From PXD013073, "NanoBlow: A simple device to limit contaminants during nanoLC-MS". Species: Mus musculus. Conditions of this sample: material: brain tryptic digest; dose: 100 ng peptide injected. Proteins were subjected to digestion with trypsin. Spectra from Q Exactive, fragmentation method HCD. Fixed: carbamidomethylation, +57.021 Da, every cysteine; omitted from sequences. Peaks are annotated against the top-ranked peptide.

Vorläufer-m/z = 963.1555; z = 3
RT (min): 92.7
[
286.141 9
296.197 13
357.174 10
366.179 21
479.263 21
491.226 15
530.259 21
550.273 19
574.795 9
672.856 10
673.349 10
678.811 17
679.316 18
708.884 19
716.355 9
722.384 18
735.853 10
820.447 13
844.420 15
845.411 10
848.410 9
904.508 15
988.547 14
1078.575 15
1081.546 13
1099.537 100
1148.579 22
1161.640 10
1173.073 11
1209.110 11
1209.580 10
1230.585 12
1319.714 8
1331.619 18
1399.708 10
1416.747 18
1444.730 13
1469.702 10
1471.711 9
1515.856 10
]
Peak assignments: {"y4": 530.259, "y6 +SV": 716.355, "y8 +GA": 844.420, "y11 +PSA": 1099.537, "y11²⁺": 550.273, "y12 +M": 1230.585, "y13 +T": 1331.619, "y14 +L": 1444.730, "b3 +DHI": 366.179, "b4 +L": 479.263, "b9": 988.547, "b10 +C": 1148.579, "b10²⁺": 574.795, "b12²⁺ +PV": 672.856, "b13²⁺ +V": 722.384, "y11-H2O": 1081.546, "b15-H2O²⁺": 820.447, "internal-PVV": 296.197}
Assignment: DHILPPTTICPVVLTMPSAGASVPEER
Estimated confidence: good, 90%
Other contenders: -
PTMs: only the fixed ones
Chemical formula: C126H207N33O40S2
Calculated mass: 2886.4620 Da
Matched intensity: 58%
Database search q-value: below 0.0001
Observed mass: 2886.445 Da
Stretches of unproven order: D1-I3, P5-I9, P11-V12, P17-A19, G20-A21, S22-V23, P24-R27